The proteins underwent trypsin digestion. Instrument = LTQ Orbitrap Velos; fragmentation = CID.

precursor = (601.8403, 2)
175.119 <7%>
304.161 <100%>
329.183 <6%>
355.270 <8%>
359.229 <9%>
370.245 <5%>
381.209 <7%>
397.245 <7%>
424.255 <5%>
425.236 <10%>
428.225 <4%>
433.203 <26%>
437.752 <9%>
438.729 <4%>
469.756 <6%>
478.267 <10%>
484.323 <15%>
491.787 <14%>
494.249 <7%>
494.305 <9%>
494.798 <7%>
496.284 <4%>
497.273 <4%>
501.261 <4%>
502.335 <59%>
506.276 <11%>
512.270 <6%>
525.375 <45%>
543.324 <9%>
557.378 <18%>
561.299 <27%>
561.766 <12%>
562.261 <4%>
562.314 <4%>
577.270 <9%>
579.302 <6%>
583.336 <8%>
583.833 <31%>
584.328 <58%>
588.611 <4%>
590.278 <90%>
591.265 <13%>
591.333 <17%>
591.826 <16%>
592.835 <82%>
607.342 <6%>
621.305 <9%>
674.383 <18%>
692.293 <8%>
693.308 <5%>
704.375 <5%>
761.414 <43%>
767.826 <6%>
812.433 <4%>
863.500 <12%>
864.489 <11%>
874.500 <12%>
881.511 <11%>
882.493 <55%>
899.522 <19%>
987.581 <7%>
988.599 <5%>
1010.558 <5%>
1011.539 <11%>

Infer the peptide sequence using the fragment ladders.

The precursor appears at m/z 601.8403 with charge 2+; its neutral mass is 1201.666 Da.

y series | from C-terminus | start H2O + H+ (19.018):
y1 175.119: +156.101 = R
y2 304.161: +129.042 = E
y3 433.203: +129.042 = E
y4 561.299: +128.096 = K
y5 674.383: +113.084 = L/I
y6 761.414: +87.031 = S
y7 874.500: +113.086 = L/I
y8 987.581: +113.081 = L/I
How far from the last y ion to MH+? 215.09 = a gap that could be N + T, or Q + S

b series | from N-terminus | start H+ (1.007):
b? 329.183: +328.176 = residues left unassigned
b? 899.522: +570.339 = residues left unassigned
(MH+ - H2O) less the final b ion: 285.14 = a gap that could be E + R, or V + W

These singly charged ions give only part of the sequence: <215.09>LLSLKEER. Leu and Ile weigh the same, so both are written L.

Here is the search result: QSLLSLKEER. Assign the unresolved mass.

215.09: QS, 215.091 by calculation
The whole peptide comes to 1201.667 Da, against 1201.666 measured.

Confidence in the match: 99%
Marked peaks: y(1) at 175.12; y(2) at 304.16; b(3) at 329.18; y(6)++ at 381.21; b(4)-H2O at 424.26; b(4)-NH3 at 425.24; y(3) at 433.20; y(7)++ at 437.75; b(5)-NH3 at 512.27; y(4) at 561.30; precursor-H2O++ at 592.84; y(5) at 674.38; y(6) at 761.41; y(7) at 874.50; b(8)-H2O at 881.51; b(8)-NH3 at 882.49; b(8) at 899.52; y(8) at 987.58; b(9)-H2O at 1010.56; b(9)-NH3 at 1011.54